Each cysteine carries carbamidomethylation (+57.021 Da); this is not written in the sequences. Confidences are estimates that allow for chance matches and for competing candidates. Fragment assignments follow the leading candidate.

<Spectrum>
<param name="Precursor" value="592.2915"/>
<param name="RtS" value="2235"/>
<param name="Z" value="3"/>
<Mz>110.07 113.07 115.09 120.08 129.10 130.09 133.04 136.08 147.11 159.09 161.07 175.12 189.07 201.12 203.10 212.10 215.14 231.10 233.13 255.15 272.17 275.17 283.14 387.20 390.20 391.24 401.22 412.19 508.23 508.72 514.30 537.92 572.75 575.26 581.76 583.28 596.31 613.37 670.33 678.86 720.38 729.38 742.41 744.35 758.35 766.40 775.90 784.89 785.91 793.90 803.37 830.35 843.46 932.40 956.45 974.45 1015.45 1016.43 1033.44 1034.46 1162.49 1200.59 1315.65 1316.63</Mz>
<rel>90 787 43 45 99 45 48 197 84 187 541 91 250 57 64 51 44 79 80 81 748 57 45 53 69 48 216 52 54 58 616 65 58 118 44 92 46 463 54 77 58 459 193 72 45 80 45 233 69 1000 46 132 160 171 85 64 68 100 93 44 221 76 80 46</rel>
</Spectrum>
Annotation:
175.12,y1
272.17,y2
401.22,y3
514.30,y4
613.37,y5
742.41,y6
843.46,y7
1200.59,y10
678.86,y11^2+
729.38,y12^2+
793.90,y13^2+
189.07,b2
575.26,b5
932.40,b8
1033.44,b9
1162.49,b10
255.15,y2-NH3
784.89,y13-H2O^2+
572.75,b10-H2O^2+
161.07,a2
203.10,internal ET-CO
231.10,internal ET
Plausible peptides:
1) GMETRPMETEVLEPR 90%
Formula: C73H123N21O26S2
Theoretical neutral mass: 1773.8390 Da
Precursor mass error: +7.7 ppm
From protein: Cleavage stimulation factor subunit 2 tau variant (Cstf2t, Q8C7E9)
Residues: 427-441
Observed mass: 1773.853 Da
Order taken from the database: G1-M2, P6-E8

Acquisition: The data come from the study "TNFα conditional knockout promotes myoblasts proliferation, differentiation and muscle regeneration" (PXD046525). Organism(s): Mus musculus. Digestion was done with trypsin. Fragmentation was carried out by HCD, with Orbitrap Exploris 480 as the instrument.